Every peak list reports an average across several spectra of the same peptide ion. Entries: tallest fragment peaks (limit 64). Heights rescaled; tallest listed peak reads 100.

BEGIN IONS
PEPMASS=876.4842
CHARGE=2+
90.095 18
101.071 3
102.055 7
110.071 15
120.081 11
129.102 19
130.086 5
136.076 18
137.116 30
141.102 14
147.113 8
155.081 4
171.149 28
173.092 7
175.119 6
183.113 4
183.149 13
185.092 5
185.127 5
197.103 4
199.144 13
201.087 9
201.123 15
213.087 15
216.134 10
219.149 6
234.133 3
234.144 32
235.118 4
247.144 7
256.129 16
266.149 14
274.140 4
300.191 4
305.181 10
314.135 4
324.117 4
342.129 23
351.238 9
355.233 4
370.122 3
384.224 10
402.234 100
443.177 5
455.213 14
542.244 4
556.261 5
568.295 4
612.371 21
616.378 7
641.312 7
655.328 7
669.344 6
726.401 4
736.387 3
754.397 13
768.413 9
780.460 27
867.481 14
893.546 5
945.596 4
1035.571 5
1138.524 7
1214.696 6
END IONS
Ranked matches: {"VVM(cam)TEELLPAPIPASK": "tentative, 60%", "VVMTEE(cam)LLPAPIPASK": "doubtful, 20%", "VVMTE(cam)ELLPAPIPASK": "doubtful, 15%"}
The site of the modification is ambiguous.
Protein: Enterobactin synthase component B (entB, P0ADI4); Position in protein: 200-215; Protein's organism: Escherichia coli
Ion assignments under the best match:
y1 +K	147.113
y2 +S	234.144
y3 +A	305.181
y4 +P	402.234
y6 +PI	612.371
y8 +PA	780.460
y9 +L	893.546
b2 +VV	199.144
y1-H2O	129.102
y1-NH3	130.086
y2-H2O	216.134
y4-H2O	384.224
y14-H2O^2+	768.413
a2	171.149
p-H2O^2+	867.481
PAS internal	256.129
PAP internal	266.149
immonium E	102.055

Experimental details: This one is from Escherichia coli. Precursors were fragmented using HCD.